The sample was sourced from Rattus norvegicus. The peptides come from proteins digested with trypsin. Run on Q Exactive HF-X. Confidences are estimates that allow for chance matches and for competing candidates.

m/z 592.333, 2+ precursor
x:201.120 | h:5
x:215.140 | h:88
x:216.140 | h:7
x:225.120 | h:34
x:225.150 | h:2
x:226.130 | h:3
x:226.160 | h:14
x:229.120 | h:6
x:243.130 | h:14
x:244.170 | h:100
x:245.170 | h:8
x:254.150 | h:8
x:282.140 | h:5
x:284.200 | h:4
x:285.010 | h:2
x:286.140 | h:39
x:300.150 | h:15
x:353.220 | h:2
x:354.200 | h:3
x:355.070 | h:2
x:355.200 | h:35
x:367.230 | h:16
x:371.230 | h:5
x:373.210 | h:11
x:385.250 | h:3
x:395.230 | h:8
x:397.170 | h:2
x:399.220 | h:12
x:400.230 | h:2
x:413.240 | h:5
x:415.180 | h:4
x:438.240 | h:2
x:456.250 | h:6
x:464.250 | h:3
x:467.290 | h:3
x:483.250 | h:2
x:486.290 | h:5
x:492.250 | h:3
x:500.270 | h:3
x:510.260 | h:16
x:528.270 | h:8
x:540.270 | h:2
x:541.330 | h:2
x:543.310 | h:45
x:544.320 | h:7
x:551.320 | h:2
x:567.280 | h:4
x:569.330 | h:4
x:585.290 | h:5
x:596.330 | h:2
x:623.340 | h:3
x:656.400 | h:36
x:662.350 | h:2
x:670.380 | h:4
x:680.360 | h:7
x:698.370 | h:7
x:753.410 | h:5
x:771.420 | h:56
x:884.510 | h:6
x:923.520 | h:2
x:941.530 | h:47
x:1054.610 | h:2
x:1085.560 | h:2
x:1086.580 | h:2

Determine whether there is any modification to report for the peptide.
No.

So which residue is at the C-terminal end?
Lysine, K.

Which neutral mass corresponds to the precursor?
1182.651 Da, found by subtracting 1.00728 from the m/z and multiplying the difference by 2.

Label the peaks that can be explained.
244.170,y2
373.210,y3
486.290,y4
543.310,y5
656.400,y6
771.420,y7
884.510,y8
941.530,y9
1054.610,y10
243.130,b2
300.150,b3
413.240,b4
528.270,b5
698.370,b7
355.200,y3-H2O
753.410,y7-H2O
923.520,y9-H2O
225.120,b2-H2O
282.140,b3-H2O
395.230,b4-H2O
510.260,b5-H2O
623.340,b6-H2O
680.360,b7-H2O
215.140,a2
500.270,a5
670.380,a7
229.120,int LD
286.140,int GLD
399.220,int LGLD

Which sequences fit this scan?
ELGLDLGLEPK [firm]